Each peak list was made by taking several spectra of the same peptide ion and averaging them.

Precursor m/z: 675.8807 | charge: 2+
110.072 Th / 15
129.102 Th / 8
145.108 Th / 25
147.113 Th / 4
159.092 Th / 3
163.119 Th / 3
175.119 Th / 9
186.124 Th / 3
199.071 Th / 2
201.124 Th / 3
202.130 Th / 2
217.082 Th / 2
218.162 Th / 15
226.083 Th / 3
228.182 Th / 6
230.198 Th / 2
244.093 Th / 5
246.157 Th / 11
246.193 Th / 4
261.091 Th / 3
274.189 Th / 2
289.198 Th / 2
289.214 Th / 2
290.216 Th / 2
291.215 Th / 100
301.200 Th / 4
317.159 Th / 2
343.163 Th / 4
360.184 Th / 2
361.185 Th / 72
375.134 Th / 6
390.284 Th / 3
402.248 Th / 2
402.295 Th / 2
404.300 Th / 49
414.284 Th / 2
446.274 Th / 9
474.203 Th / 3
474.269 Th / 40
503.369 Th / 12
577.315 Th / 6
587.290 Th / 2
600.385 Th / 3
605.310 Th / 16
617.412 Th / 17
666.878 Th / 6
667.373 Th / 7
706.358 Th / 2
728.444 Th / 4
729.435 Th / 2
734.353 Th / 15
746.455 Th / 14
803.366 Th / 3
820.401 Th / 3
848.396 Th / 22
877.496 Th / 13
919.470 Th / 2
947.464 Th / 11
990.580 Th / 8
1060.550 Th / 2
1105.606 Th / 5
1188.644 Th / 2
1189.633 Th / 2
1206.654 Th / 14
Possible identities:
1. [iTRAQ4plex]-TDLMENVIK[iTRAQ4plex] (very strong, 99%)
Matched intensity: 82%; Bonds covered: 8 of 8
Labelled peaks:
mz,ion
145.108,whole tag
218.162,a1
226.083,int EN-H2O
244.093,int EN
246.157,b1
261.091,int ME
274.189,y1-NH3
291.215,y1
343.163,int ENV
361.185,b2
375.134,int MEN
404.300,y2
446.274,a3
474.203,int MENV
474.269,b3
503.369,y3
577.315,a4
600.385,y4-NH3
605.310,b4
617.412,y4
666.878,precursor-H2O++
667.373,precursor-NH3++
706.358,a5
728.444,y5-H2O
729.435,y5-NH3
734.353,b5
746.455,y5
820.401,a6
848.396,b6
877.496,y6
919.470,a7
947.464,b7
990.580,y7
1060.550,b8
1105.606,y8

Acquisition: This one is from Plasmodium falciparum. Note that fragmentation was by HCD.